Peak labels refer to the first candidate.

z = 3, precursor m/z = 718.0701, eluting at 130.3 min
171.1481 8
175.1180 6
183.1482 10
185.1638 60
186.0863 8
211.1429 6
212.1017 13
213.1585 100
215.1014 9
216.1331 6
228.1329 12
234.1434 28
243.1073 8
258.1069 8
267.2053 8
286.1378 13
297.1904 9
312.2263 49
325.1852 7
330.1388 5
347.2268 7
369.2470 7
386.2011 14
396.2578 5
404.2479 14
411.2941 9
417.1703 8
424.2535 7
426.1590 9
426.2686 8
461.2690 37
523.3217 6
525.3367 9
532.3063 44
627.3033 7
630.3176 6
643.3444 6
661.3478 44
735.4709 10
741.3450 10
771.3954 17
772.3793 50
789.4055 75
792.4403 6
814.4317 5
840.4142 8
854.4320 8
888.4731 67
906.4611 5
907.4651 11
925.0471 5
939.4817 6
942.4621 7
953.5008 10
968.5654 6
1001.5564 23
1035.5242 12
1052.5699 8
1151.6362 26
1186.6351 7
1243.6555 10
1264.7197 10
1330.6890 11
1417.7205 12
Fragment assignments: 213.16 = b2; 789.41 = y8; 888.47 = y9; 185.16 = a2; 772.38 = y8-NH3; 312.23 = b3; 532.31 = y6; 661.35 = y7; 461.27 = y5; 234.14 = y2; 1151.64 = b13; 1001.56 = y10; 771.40 = y8-H2O; 404.25 = y4; 386.20 = y8-H2O 2+; 212.10 = internal-GGP; 1417.72 = y15; 228.13 = internal-VQ; 1330.69 = y14; 183.15 = internal-PL-CO; 1243.66 = y13; 1264.72 = b14; 735.47 = b8; 411.29 = b4; 525.34 = b6; 186.09 = internal-GQ; 258.11 = internal-QE; 243.11 = internal-GGQ; 369.25 = internal-LVVG; 347.23 = y3; 325.19 = internal-GGPL; 1186.64 = y12; 216.13 = y2-H2O; 211.14 = internal-PL; 330.14 = internal-SGGQ; 814.43 = y17 2+
Putative peptide: VLVVGGPLSSGGQLVQEAGGLSK
How sure: 99%
PTMs: none
Theoretical neutral mass: 2151.1899 Da
Error: -0.7 ppm
Backbone bonds with an ion: 17 of 22
Protein match: Desmoglein-2-like (LOC115592030, A0A671UXE2)
Taxon: Sparus aurata
Measured neutral mass: 2151.188 Da
Residues the ladder does not order: V1-L2, P7-L8, G12-Q13, S22-K23

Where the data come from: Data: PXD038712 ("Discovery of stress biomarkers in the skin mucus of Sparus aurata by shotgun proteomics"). The sample originates from Sparus aurata. The sample: material: skin mucus; treatment: hypoxia. The enzyme used for digestion was trypsin. Which instrument? Q Exactive.